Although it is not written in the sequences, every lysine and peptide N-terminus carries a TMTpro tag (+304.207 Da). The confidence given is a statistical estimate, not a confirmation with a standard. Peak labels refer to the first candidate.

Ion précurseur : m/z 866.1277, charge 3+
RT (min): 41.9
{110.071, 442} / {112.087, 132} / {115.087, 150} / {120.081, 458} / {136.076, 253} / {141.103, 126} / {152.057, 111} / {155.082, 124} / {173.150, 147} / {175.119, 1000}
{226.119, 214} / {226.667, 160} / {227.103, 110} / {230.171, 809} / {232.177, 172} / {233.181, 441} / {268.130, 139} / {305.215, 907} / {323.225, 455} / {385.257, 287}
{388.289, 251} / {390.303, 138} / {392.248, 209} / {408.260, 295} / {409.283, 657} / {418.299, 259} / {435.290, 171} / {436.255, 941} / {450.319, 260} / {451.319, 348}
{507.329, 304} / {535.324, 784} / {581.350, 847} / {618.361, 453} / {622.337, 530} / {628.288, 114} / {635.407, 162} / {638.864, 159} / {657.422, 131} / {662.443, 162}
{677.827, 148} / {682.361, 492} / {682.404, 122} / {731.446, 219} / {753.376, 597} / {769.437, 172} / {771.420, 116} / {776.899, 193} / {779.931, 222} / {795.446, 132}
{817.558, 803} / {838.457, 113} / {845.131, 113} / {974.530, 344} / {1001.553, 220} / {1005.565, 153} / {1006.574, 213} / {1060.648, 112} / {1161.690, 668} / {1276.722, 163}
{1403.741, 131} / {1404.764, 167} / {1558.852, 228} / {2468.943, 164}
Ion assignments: 175.119 is y1+; 385.257 is y3+; 817.558 is y4+; 409.283 is y4++; 1060.648 is y7+; 1161.690 is y8+; 581.350 is y8++; 1276.722 is y9+; 638.864 is y9++; 1558.852 is y12+; 779.931 is y12++; 436.255 is b1+; 535.324 is b2+; 682.361 is b3+; 795.446 is b4+; 771.420 is y12-NH3++; 618.361 is b3-CH4SO+; 731.446 is b4-CH4SO+; 974.530 is b6-CH4SO+; 408.260 is a1+; 507.329 is a2+; 155.082 is internal GP; 226.119 is internal PQ; 112.087 is imm(R-NH3); 305.215 is tag ion
Top hit: MVM[+15.9949]IQDGPQN[+0.9840]TGADKPLR
Posterior probability: 0.99
Elemental formula: C98[13C]14H188N26[15N]4O35S2; Monoisotopic mass: 2595.3646 Da; Precursor mass error: -1.3 ppm; Bonds covered: 11 of 17; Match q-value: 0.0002; From protein: Far upstream element-binding protein 1 (FUBP1, Q96AE4); Location: 219-236; Species: Homo sapiens; Order taken from the database: Q5-D6, G7-Q9, G12-D14, P16-L17

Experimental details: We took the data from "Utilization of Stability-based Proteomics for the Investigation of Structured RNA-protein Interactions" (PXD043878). The sample was prepared from Homo sapiens. LNCaP nuclear lysates treated with RNA ligands; SPROX, TPP or triple helix pulldown; iFASP digestion, TMT 16-plex labelling, offline C18 cleanup; LC-MS/MS on Orbitrap Exploris 480. Conditions of this sample: strain: LNCaP; material: nuclear lysate. Proteins were subjected to digestion with trypsin. Spectra from Orbitrap Exploris 480, fragmentation method HCD.